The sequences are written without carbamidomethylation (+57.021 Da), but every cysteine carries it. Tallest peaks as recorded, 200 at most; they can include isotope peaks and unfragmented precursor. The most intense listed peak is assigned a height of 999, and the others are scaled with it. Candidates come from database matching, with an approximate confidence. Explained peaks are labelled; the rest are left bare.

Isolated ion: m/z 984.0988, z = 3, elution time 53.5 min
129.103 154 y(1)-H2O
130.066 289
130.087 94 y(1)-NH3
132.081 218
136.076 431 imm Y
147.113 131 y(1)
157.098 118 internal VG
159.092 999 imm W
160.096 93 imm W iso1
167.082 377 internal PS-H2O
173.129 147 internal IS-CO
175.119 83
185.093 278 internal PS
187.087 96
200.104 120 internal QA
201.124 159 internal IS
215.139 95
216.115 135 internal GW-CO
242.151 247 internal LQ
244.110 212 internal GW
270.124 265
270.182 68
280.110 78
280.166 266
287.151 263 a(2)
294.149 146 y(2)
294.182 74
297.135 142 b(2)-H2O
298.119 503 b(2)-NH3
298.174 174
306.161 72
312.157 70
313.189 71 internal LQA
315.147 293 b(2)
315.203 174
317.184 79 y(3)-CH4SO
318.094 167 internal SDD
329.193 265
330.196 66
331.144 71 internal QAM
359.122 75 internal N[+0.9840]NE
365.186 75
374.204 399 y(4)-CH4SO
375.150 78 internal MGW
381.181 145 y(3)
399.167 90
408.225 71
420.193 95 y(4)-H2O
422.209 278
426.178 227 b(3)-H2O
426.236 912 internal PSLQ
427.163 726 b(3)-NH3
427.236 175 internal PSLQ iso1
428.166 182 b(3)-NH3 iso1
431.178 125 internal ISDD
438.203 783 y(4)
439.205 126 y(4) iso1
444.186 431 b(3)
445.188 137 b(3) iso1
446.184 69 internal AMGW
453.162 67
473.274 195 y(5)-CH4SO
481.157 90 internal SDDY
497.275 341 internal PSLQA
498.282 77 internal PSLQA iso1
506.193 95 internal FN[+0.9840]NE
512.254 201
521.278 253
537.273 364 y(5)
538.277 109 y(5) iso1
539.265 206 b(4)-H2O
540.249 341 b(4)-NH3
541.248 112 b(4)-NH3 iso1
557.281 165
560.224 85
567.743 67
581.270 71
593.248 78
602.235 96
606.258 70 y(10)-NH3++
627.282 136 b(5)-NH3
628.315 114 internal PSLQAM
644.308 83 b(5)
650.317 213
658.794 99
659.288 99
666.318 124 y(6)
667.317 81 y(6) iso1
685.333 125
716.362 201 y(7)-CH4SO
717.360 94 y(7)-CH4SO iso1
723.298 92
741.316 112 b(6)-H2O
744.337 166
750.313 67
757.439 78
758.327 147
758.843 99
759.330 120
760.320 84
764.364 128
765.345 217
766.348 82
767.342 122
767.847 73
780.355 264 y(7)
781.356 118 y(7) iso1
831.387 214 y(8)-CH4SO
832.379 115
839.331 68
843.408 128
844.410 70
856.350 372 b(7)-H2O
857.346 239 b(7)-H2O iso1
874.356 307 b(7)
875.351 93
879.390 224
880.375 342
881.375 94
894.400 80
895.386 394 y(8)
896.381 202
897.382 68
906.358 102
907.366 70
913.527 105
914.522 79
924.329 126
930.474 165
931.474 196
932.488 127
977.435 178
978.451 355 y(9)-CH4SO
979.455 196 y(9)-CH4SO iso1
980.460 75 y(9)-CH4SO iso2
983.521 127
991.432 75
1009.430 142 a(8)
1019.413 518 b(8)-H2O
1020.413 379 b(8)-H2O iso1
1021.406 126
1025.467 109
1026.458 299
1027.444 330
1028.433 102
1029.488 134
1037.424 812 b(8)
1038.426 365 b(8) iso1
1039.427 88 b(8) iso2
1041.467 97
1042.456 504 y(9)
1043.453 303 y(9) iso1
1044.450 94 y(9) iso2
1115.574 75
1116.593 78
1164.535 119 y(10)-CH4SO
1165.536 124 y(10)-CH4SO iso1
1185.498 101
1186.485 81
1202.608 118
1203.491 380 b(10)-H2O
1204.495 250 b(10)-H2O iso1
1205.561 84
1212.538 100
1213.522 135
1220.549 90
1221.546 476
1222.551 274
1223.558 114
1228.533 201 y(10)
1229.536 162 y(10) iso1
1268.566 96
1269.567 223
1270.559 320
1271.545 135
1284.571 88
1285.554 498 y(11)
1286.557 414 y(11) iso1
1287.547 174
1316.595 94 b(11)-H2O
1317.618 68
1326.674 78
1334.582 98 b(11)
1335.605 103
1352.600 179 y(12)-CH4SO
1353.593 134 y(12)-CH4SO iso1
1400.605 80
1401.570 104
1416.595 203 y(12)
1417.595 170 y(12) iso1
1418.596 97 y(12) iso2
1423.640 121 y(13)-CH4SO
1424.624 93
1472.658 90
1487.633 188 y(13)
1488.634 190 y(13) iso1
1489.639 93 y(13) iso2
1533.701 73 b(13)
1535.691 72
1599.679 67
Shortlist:
1. QWEISDDYPSLQAMGWFN[+0.9840]NEVGSM[+15.9949]K selected as M+1 - 90%
Modifications: deamidation on N18 and oxidation on M24
Molecular formula: C130H185N31O44S2
Bonds covered: 19 of 24
From protein: Beta-crystallin A3 (CRYBA1, P05813)
Residues: 138-162
Species: Homo sapiens
Observed mass: 2949.275 Da (M+1 peak)
Order not fixed by the main ion series: Q1-W2, I4-S5, P9-L11

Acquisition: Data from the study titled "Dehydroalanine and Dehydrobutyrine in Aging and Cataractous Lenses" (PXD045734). Sample from Homo sapiens. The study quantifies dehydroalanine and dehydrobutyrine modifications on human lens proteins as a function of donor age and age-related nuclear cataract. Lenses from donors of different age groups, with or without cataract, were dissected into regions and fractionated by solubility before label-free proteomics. The sample: material: lens fiber cells; extract: urea-insoluble fraction; lens region: outer nucleus. Peptides were produced with trypsin as the protease. Spectra were acquired by HCD fragmentation; the instrument was Q Exactive.